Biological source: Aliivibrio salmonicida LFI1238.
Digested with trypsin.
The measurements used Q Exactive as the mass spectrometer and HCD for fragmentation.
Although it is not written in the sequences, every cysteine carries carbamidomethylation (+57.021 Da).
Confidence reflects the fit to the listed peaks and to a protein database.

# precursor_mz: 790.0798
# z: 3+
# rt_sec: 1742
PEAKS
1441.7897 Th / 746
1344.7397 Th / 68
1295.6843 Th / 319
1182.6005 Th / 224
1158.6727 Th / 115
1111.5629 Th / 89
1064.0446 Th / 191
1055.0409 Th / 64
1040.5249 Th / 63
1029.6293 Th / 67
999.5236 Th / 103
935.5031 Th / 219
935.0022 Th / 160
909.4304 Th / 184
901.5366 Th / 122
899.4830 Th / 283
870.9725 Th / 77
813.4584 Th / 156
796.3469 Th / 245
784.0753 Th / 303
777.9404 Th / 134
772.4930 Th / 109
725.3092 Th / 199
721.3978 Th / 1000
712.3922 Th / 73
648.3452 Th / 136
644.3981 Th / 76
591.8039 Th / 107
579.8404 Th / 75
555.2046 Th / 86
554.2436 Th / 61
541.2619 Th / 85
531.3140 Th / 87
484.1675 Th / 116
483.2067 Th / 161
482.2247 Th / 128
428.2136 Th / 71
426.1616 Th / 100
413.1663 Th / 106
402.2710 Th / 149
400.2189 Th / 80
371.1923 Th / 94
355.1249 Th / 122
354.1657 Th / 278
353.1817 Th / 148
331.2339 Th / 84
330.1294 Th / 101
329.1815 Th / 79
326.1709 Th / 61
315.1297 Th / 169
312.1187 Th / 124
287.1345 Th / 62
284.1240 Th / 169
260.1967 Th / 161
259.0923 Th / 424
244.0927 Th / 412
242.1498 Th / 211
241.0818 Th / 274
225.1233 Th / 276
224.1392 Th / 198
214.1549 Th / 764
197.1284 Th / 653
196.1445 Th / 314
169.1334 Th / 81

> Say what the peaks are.
a2: 214.15
b2-H2O: 224.14
b2-NH3: 225.12
internal EE-H2O: 241.08
b2: 242.15
internal AGD: 244.09
internal EE: 259.09
y2: 260.20
internal PAD: 284.12
internal EEA-H2O: 312.12
internal AGDA: 315.13
internal EEA: 330.13
y3: 331.23
b3-H2O: 353.18
b3-NH3: 354.17
b3: 371.19
y4: 402.27
internal PADE: 413.17
b4-H2O: 482.22
b4-NH3: 483.21
y5: 531.31
internal PADEK: 541.26
b5-NH3: 554.24
y10(2+): 579.84
y6: 644.40
y13-H2O(2+): 712.39
y13(2+): 721.40
b7-H2O: 725.31
y7: 772.49
y14(2+): 777.94
parent-H2O(3+): 784.08
b8-H2O: 796.35
y15(2+): 813.46
y16(2+): 870.97
y17(2+): 899.48
y8: 901.54
b9-H2O: 909.43
y18(2+): 935.00
y18(2+) 13C: 935.50
y19(2+): 999.52
y9: 1029.63
y20(2+): 1064.04
b21(2+): 1111.56
y10: 1158.67
y12: 1344.74
y13: 1441.79

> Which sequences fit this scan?
QIEEAGDALPADEKEKIEAAIK
Reliability: secure, 99%

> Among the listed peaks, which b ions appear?
b2, b3 and b21.